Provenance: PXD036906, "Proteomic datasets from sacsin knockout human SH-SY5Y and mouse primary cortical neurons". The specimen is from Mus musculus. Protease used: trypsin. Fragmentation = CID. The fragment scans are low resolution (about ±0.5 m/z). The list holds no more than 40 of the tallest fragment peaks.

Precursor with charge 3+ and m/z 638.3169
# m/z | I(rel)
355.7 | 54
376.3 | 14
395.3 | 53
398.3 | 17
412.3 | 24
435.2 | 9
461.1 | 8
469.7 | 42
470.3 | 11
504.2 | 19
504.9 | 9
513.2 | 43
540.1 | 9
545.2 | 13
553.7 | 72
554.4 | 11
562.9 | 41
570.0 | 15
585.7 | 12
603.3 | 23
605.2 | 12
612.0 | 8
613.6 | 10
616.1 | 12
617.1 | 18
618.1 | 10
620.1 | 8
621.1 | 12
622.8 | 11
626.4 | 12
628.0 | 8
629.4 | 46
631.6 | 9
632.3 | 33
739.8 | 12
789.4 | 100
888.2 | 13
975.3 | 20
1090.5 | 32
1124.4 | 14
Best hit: (+229.16)-NHNDLN(+0.98)SVPQEPYR
Probability: 85%
Also possible: something else 15%
Modifications: a TMT 6/10/11-plex tag on the N-terminus and deamidation on N6; Elemental formula: C79[13C]4H126N23[15N]O28; Bonds covered: 6 of 13; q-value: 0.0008
Fragment ions:
355.7	b4²⁺
395.3	y6²⁺
412.3	b5²⁺
435.2	y3
469.7	b6²⁺
504.2	b7-H2O²⁺
513.2	b7²⁺
553.7	b8-H2O²⁺
562.9	b8²⁺
632.3	prec-H2O³⁺
739.8	b11²⁺
789.4	y6
888.2	y7
975.3	y8
1090.5	y9
1124.4	b8